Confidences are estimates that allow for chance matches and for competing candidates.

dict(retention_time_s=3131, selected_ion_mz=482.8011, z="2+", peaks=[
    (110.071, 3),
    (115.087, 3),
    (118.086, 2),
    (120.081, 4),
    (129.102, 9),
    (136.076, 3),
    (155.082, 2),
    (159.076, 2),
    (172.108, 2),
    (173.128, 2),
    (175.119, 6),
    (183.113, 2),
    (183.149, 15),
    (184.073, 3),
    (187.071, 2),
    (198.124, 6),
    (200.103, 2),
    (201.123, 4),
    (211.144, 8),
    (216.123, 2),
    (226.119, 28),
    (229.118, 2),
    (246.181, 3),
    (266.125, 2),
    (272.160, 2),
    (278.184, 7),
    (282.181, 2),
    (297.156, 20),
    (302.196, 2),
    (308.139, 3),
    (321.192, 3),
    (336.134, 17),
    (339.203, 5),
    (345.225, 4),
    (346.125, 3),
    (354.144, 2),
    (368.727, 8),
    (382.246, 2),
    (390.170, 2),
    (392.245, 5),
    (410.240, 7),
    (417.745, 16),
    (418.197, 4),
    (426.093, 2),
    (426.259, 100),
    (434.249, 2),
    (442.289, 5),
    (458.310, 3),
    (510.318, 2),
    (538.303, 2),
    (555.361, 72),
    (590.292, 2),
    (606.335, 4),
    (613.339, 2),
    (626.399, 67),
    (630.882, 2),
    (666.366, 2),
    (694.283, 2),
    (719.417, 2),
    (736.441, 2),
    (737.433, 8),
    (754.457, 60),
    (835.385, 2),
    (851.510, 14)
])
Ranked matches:
1. LPQAPIAVR, probability 99%
Mods: none
Precursor mass error: +1.1 ppm
Protein match: Enoyl-CoA hydratase domain-containing protein 2, mitochondrial (ECHDC2, Q86YB7)
Taxon: Homo sapiens
Order not shown by the fragments: A7-V8
Marked peaks:
- 426.259: y(8)(2+)
- 555.361: y(5)
- 626.399: y(6)
- 754.457: y(7)
- 226.119: PQ internal
- 297.156: PQA internal
- 417.745: y(8)-NH3(2+)
- 183.149: a(2)
- 851.510: y(8)
- 737.433: y(7)-NH3
- 211.144: b(2)
- 278.184: y(5)(2+)
- 410.240: b(4)
- 198.124: PQ-CO internal
- 175.119: y(1)
- 339.203: b(3)
- 345.225: y(3)
- 321.192: b(3)-H2O
- 458.310: y(4)
- 200.103: QA internal
- 382.246: a(4)
- 172.108: QA-CO internal
- 282.181: API internal

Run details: Sample source (organism): Homo sapiens. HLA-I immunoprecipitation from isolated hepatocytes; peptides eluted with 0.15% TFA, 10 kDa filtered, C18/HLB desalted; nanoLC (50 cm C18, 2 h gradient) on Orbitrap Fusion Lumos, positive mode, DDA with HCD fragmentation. Sample details: extract: HLA-I bound peptides (immunoprecipitation). No protease was used to prepare these peptides. The instrument was Orbitrap Fusion Lumos, and the fragmentation method was HCD.